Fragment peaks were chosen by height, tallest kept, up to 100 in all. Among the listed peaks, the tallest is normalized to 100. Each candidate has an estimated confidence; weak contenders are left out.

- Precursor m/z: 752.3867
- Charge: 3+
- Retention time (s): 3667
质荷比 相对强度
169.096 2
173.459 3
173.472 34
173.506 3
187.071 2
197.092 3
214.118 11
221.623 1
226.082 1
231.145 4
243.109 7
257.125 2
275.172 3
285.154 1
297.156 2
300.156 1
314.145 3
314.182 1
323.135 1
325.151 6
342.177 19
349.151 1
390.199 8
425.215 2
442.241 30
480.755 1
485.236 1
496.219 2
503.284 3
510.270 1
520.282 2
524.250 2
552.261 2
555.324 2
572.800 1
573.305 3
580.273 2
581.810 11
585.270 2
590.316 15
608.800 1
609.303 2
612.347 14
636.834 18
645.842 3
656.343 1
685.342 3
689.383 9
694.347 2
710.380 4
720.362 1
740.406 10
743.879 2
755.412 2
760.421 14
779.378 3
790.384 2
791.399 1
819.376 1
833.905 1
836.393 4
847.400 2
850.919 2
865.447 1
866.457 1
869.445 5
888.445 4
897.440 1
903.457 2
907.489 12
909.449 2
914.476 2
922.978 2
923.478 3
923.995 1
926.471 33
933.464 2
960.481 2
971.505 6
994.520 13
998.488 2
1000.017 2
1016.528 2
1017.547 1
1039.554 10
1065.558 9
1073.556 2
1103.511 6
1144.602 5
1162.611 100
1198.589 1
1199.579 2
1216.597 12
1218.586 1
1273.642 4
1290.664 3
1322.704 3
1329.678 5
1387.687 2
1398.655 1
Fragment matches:
- y4, 442.24
- y4^2+, 221.62
- y5, 555.32
- y6, 612.35
- y7, 740.41
- y8, 869.45
- y9, 926.47
- y10, 1039.55
- y10^2+, 520.28
- y13, 1322.70
- y14^2+, 710.38
- y18^2+, 866.46
- y19^2+, 922.98
- y20^2+, 971.51
- y21^2+, 1000.02
- b3, 257.13
- b4, 314.15
- b6, 524.25
- b10, 836.39
- b13, 1103.51
- b14, 1216.60
- b15, 1329.68
- y4-NH3, 425.22
- y9-NH3, 909.45
- y19-NH3^2+, 914.48
- b14-H2O, 1198.59
- b14-NH3, 1199.58
- int(IGE), 300.16
- int(GPP[Oxidation]G), 325.15
- y19^2+ M+1, 923.48
Ranking:
1. GAQGPP[Oxidation]GPTGPP[Oxidation]GLIGEQGIP[Oxidation]GPR | 0.70
Measured neutral mass: 2254.138 Da

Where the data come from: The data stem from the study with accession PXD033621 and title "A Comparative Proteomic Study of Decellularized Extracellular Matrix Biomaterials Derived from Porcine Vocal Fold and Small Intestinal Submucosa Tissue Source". Organism: Sus scrofa. The sample: material: vocal fold; treatment: decellularized. Proteins were digested with trypsin. Which instrument? Orbitrap Fusion.